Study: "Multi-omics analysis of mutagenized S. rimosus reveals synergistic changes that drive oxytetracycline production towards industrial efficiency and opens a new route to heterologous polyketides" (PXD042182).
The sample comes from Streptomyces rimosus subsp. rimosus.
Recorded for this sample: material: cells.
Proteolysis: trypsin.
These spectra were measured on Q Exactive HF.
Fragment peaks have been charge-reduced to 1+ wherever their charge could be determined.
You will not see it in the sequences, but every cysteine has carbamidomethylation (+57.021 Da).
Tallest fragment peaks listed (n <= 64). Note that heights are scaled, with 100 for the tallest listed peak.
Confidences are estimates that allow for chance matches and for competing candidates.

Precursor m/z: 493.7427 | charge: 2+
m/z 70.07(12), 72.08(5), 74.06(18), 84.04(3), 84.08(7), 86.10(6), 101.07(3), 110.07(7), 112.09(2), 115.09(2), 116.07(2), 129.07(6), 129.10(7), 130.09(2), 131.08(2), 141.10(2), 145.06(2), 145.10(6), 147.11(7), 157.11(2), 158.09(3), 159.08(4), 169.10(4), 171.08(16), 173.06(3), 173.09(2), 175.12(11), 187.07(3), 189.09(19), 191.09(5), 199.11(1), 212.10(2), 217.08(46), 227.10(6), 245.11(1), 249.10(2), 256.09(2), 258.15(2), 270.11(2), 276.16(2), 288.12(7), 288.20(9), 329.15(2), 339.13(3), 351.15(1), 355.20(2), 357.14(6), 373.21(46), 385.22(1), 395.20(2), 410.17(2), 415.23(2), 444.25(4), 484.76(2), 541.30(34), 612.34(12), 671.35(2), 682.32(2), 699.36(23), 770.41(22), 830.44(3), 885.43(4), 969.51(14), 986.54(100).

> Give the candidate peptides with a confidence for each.
TDASAPAPEK (99%)

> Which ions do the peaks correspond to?
147.11 is y1, 276.16 is y2, 373.21 is y3, 444.25 is y4, 541.30 is y5, 612.34 is y6, 770.41 is y8, 885.43 is y9, 217.08 is b2, 288.12 is b3, 129.10 is y1-H2O, 130.09 is y1-NH3, 258.15 is y2-H2O, 355.20 is y3-H2O, 270.11 is b3-H2O, 357.14 is b4-H2O, 74.06 is a1, 189.09 is a2, 131.08 is internal AS-CO, 141.10 is internal AP-CO, 159.08 is internal AS, 169.10 is internal AP, 187.07 is internal DA, 199.11 is internal PE-CO, 227.10 is internal PE, 395.20 is internal PAPE, 70.07 is imm P, 84.04 is imm E-H2O, 84.08 is imm K-NH3